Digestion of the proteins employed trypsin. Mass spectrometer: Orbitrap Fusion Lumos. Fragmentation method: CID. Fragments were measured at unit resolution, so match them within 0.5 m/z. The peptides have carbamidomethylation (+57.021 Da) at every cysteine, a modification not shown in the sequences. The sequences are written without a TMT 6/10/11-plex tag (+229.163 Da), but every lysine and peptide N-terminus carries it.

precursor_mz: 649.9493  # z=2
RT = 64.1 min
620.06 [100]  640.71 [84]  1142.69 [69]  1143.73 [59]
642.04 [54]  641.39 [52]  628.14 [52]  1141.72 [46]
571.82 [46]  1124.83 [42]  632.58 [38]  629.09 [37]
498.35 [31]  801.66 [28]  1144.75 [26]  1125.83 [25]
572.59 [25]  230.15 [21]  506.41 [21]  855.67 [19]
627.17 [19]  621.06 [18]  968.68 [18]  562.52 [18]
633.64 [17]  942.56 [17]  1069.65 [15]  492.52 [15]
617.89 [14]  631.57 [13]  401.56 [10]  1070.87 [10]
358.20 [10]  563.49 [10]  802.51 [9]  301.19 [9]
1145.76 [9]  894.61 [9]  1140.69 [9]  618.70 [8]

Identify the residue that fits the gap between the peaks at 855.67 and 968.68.
The match is leucine or isoleucine (L/I): gap 113.01, residue mass 113.08.

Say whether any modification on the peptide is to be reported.
Nope.

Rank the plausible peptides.
TLKPILR
Estimated confidence: high
Alternatives: none close

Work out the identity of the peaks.
prec-H2O++ (640.71), b6 (1124.83), y4 (498.35), b3 (801.66), b6 isotope (1125.83), b5++ (506.41), y5 (855.67), y6 (968.68), b3 isotope (802.51)

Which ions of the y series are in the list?
y4, y5 and y6.